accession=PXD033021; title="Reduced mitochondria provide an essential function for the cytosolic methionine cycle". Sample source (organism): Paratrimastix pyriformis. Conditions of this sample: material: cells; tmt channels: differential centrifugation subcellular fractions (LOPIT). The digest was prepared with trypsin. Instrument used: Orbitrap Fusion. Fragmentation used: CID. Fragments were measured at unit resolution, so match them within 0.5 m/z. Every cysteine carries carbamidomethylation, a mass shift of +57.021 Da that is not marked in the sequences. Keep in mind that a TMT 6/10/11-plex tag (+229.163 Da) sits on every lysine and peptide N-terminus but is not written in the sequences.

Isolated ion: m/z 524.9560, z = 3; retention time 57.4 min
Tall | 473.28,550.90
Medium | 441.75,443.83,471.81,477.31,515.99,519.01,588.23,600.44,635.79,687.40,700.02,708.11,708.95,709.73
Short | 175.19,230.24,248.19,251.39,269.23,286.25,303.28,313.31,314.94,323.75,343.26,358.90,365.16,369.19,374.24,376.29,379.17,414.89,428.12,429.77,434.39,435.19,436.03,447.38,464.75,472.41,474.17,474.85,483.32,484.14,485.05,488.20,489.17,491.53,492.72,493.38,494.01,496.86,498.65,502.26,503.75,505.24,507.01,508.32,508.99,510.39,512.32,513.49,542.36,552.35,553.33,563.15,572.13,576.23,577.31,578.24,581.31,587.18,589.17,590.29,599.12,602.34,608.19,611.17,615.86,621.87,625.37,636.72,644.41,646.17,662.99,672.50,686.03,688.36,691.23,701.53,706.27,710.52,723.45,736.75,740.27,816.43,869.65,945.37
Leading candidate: LEREEVDVAQR 0.99
Mods: only the fixed ones
Formula: C63[13C]4H114N19[15N]O23
Monoisotopic mass: 1571.8470 Da
Share of listed intensity explained: 47%
Bond coverage: 9 of 10
Observed mass: 1571.846 Da
Annotated peaks:
  175.19 y1
  303.28 y2
  374.24 y3
  473.28 y4
  588.23 y5
  687.40 y6
  816.43 y7
  343.26 b1
  314.94 b3^2
  443.83 b5^2
  550.90 b7^2
  635.79 b9^2
  700.02 b10^2
  600.44 a3 or b8^2
  519.01 p-18^3
  474.17 y4+i
  589.17 y5+i
  688.36 y6+i